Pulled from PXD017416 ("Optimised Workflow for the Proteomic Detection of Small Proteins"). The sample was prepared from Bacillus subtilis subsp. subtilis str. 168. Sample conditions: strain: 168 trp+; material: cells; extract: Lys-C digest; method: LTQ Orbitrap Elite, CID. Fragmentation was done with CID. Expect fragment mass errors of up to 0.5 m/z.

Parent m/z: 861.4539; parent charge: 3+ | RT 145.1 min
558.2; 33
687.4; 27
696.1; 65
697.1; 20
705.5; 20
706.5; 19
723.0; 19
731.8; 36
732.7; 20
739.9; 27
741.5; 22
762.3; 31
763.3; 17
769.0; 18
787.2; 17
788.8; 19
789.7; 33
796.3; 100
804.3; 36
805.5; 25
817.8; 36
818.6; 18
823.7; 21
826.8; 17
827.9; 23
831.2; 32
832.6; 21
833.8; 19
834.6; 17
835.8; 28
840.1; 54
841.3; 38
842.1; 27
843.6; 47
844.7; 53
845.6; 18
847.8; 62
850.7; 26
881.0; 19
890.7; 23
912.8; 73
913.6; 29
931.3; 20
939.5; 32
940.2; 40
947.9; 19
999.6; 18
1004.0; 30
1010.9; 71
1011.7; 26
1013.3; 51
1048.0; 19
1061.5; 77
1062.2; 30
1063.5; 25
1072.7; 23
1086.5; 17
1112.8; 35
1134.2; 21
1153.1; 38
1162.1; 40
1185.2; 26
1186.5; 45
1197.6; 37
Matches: no peptide assigned
Precursor neutral mass: 2581.340 Da